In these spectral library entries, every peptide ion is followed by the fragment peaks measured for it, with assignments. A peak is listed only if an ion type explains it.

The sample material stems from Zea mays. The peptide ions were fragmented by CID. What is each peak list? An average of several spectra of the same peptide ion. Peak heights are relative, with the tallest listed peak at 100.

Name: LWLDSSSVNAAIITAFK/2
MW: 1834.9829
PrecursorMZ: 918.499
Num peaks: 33
272.172 34 a_2
300.164 100 b_2
365.212 20 y_3
413.248 30 b_3
466.258 52 y_4
528.274 48 b_4
579.342 64 y_5
587.308 19 a_5
597.292 15 b_5-H2O
615.304 28 b_5
684.326 18 b_6-H2O
692.426 33 y_6
702.339 27 b_6
763.462 37 y_7
768.907 31 y_15++
769.406 41 y_15++ iso1
771.352 21 b_7-H2O
834.495 34 y_8
861.943 21 y_16++
862.448 30 y_16++ iso1
870.424 16 b_8-H2O
888.436 17 b_8
909.482 16 precursor-H2O++
909.983 25 precursor-NH3++
948.540 82 y_9
1002.470 12 b_9
1047.605 31 y_10
1134.637 31 y_11
1221.669 22 y_12
1308.705 21 y_13
1423.724 24 y_14
1536.808 14 y_15
1537.823 17 y_15 iso1
Confidence in the match: confident, 99%

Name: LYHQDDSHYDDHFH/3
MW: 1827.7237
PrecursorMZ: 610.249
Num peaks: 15
303.137 39 y_2
440.194 31 y_3
485.684 27 y_7++
518.192 91 y_12+++
529.201 22 y_8++
555.225 12 y_4
572.545 31 y_13+++
670.252 34 y_5
699.747 70 y_11-NH3++
708.251 40 y_11++
772.313 77 b_6
776.782 100 y_12++
833.312 46 y_6
859.339 28 b_7
1057.390 15 y_8
Confidence in the match: confident, 99%

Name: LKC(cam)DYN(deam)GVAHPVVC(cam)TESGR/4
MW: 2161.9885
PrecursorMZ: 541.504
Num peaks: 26
319.165 56 y_3
365.185 12 int GVAH
430.198 29 y_4-H2O
448.208 83 y_4
517.236 33 b_4
531.241 18 y_5-H2O
549.254 100 y_5
571.260 17 y_10++
580.254 35 b_10++
628.780 13 b_11++
652.301 21 a_5
678.315 54 b_12++
680.297 21 b_5
684.831 33 y_13++
691.276 10 y_6-H2O
692.255 16 y_6-NH3
709.283 54 y_6
727.847 29 b_13++
742.339 18 y_14++
742.843 20 y_14++ iso1
808.352 36 y_7
852.351 17 b_7
907.425 12 y_8
986.460 11 y_9-H2O
1004.468 77 y_9
1022.446 19 b_9
Confidence in the match: confident, 99%

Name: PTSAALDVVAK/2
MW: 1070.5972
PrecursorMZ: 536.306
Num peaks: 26
268.125 6 b_3-H2O
286.135 6 b_3
317.212 8 y_3
339.158 5 b_4-H2O
357.171 8 b_4
371.185 4 int AALD
400.213 4 a_5
416.280 9 y_4
428.212 8 b_5
428.243 5 y_9-H2O++
527.290 7 precursor-H2O++
531.305 14 y_5
541.288 7 b_6
638.299 4 b_7-H2O
644.389 23 y_6
656.316 22 b_7
715.425 40 y_7
727.390 5 a_8
737.369 3 b_8-H2O
755.383 17 b_8
786.460 34 y_8
854.452 5 b_9
855.476 6 y_9-H2O
873.491 100 y_9
956.526 8 y_10-H2O
974.538 73 y_10
Confidence in the match: confident, 99%

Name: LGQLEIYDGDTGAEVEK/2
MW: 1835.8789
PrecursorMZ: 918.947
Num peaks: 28
299.166 42 b_3
375.217 14 y_3
384.253 14 a_4
412.249 32 b_4
428.206 18 int GQLE
504.260 15 y_4
513.296 19 a_5
523.279 15 b_5-H2O
524.264 17 b_5-NH3
541.288 100 b_5
626.378 20 a_6
632.316 21 y_6
636.360 9 b_6-H2O
637.347 20 b_6-NH3
654.371 95 b_6
733.361 29 y_7
817.435 40 b_7
833.884 17 y_15++
834.384 20 y_15++ iso1
848.387 12 y_8
905.410 49 y_9
909.930 22 precursor-H2O++
910.426 34 precursor-NH3++
932.459 24 b_8
1020.434 62 y_10
1183.496 92 y_11
1296.579 35 y_12
1425.620 17 y_13
Confidence in the match: confident, 99%